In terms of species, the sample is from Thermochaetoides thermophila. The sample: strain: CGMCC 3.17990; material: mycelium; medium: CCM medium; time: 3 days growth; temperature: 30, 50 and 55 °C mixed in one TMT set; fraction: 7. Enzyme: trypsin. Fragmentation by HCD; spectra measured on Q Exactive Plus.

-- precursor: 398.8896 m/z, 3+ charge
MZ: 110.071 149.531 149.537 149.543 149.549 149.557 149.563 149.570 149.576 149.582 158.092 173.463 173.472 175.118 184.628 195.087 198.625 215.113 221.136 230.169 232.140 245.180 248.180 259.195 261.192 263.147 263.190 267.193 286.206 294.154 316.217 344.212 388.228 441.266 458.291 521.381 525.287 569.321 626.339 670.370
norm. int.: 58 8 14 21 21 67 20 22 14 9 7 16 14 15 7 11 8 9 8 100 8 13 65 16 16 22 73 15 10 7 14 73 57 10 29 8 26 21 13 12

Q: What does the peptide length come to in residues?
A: 9 residues.

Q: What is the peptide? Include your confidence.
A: [TMT6plex]-NPQTHGVGR (confident)

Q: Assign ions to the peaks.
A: 110.071 Imm-H | 158.092 y1-NH3 | 175.118 y1 | 215.113 y2-NH3 | 230.169 whole tag | 232.140 y2 | 263.147 y5++ | 294.154 int HGV | 316.217 a1 | 344.212 b1 | 388.228 y4 | 441.266 b2 | 525.287 y5 | 569.321 b3 | 626.339 y6 | 670.370 b4

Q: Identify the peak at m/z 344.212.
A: m/z 344.212: b1, the first residue (N), charge 1+.

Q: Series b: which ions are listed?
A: b1, b2, b3 and b4.

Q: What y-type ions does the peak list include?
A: y1, y2, y4, y5 and y6.